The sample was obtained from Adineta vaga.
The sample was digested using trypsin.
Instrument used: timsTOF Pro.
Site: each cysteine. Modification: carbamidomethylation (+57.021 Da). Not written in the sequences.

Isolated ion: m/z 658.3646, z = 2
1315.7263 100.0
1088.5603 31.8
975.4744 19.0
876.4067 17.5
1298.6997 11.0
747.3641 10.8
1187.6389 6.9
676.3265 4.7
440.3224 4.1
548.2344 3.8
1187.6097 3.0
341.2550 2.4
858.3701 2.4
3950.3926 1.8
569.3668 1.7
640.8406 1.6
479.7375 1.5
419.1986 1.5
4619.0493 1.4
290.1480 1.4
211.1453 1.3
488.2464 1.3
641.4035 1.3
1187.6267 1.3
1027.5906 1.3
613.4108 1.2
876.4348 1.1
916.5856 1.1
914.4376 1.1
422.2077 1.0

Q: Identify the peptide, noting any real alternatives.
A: KVIVEAKEEDR
Confidence in the match: 0.99

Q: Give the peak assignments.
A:
b2-NH3: 211.15
y2: 290.15
b3: 341.26
b4: 440.32
y8++: 488.25
y4: 548.23
b5: 569.37
y5: 676.33
y6: 747.36
y7: 876.41
y8: 975.47
y9: 1088.56
y10: 1187.63
p: 1315.73